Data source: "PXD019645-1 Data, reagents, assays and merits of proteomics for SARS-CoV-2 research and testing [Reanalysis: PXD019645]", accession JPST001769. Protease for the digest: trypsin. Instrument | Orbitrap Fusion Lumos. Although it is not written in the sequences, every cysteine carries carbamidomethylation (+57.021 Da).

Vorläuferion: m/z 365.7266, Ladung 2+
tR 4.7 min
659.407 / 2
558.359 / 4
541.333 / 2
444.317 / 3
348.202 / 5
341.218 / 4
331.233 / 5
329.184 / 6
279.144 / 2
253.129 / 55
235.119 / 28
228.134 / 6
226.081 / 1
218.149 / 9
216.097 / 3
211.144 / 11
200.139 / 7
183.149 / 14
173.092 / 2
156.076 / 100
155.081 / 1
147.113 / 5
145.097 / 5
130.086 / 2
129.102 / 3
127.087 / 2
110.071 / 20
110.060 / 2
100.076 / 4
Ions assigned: 147.113 y1 | 218.149 y2 | 331.233 y3 | 444.317 y4 | 558.359 y5 | 659.407 y6 | 173.092 b2 | 129.102 y1-H2O | 130.086 y1-NH3 | 200.139 y2-H2O | 541.333 y5-NH3 | 155.081 b2-H2O | 145.097 a2
Top hit: ATNLIAK [high, 90%]
Modified residues: none; Theoretical neutral mass: 729.4385 Da; Mass error: +0.2 ppm; Backbone bonds with an ion: 6 of 6; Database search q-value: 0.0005; Order not fixed by the main ion series: none